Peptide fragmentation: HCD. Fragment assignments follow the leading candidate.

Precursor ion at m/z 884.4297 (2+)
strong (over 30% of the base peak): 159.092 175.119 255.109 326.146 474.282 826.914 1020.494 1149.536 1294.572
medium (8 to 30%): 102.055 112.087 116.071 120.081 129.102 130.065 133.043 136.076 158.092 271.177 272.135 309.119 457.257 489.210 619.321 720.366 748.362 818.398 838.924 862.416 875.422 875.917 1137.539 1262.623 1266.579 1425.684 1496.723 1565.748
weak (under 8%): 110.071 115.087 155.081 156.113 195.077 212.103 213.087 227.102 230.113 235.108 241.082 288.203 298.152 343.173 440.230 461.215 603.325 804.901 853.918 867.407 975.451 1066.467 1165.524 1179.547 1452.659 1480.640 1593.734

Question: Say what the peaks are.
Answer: y1 +R at 175.119, y2 +L at 288.203, y3 +W at 474.282, y4 +E at 603.325, y6 +C[+57.0215]V at 862.416, y8 +GT at 1020.494, y9 +E at 1149.536, y10 +L at 1262.623, y11 +Y at 1425.684, y12 +A at 1496.723, y13++ +R at 826.914, b2 +DR at 272.135, b3 +A at 343.173, b5 +YL at 619.321, b6 +E at 748.362, b9 +GTC[+57.0215] at 1066.467, b10 +V at 1165.524, b11 +E at 1294.572, b12 +W at 1480.640, b13 +L at 1593.734, y1-NH3 at 158.092, y2-NH3 at 271.177, y3-NH3 at 457.257, y13-NH3++ at 818.398, b2-NH3 at 255.109, b3-NH3 at 326.146, b4-NH3 at 489.210, a6 at 720.366, a10 at 1137.539, a11 at 1266.579, a12 at 1452.659, a13 at 1565.748, p-H2O++ at 875.422, p-NH3++ at 875.917, internal AY at 235.108, imm. E at 102.055, imm. R-NH3 at 112.087, imm. C(cam) at 133.043, imm. Y at 136.076, imm. W at 159.092

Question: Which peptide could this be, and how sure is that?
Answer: DRAYLEGTC[+57.0215]VEWLR
Confidence: almost certain